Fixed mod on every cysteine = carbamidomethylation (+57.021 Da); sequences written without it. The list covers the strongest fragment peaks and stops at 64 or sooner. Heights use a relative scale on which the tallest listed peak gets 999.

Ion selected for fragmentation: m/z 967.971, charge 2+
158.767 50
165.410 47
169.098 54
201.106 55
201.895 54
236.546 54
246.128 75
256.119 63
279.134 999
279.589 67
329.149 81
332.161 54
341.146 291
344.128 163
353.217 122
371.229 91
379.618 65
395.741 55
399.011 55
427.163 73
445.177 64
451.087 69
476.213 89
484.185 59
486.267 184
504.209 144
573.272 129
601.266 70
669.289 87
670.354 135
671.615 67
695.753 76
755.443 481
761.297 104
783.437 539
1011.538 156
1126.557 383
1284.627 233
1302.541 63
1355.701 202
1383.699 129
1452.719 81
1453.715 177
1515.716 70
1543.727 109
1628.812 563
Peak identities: 279.134: y(2) | 344.128: PMD internal | 445.177: PMDT internal | 486.267: b(4) | 601.266: PMDTGV internal | 670.354: b(6) | 755.443: a(7) | 783.437: b(7) | 1011.538: b(9) | 1126.557: b(10) | 1284.627: b(12) | 1355.701: a(13) | 1383.699: b(13) | 1543.727: b(14)
Candidate: SRLEPSIPMDTGVCIPY
How sure: 99%
PTMs: only the fixed ones | Calculated mass: 1933.9278 Da | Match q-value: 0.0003 | Protein's organism: Caenorhabditis elegans | Neutral mass: 1933.927 Da | Stretches of unproven order: S1-E4, P5-S6, P8-M9, T11-G12, P16-Y17

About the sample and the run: Sample source (organism): Caenorhabditis elegans. Enzymatic digestion was performed using chymotrypsin.